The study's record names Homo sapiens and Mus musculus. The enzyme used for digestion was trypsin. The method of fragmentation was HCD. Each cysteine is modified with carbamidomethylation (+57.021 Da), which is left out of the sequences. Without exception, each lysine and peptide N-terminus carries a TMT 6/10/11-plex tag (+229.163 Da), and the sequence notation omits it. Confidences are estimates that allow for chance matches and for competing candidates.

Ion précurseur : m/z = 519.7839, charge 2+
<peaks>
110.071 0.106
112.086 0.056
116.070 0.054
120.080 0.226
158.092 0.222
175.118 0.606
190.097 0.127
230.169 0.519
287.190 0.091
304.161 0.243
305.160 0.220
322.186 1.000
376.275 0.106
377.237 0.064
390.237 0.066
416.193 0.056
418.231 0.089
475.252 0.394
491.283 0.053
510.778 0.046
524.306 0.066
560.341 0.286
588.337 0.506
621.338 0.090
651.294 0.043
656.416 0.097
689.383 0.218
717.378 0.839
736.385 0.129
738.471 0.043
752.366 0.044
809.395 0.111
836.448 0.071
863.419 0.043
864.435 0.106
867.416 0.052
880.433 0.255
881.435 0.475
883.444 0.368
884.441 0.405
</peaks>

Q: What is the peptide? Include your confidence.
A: GMGIEFR
How sure: near certain
Next best: none found

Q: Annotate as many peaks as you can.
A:
- y1, 175.118
- y2, 322.186
- y5, 621.338
- b1, 287.190
- b2, 418.231
- b3, 475.252
- b4, 588.337
- b5, 717.378
- y1-17, 158.092
- y2-17, 305.160
- a2, 390.237
- a4, 560.341
- a5, 689.383
- prec-18^2, 510.778
- imm(R-17), 112.086
- imm(F), 120.080
- intact tag, 230.169

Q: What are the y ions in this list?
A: y1, y2 and y5.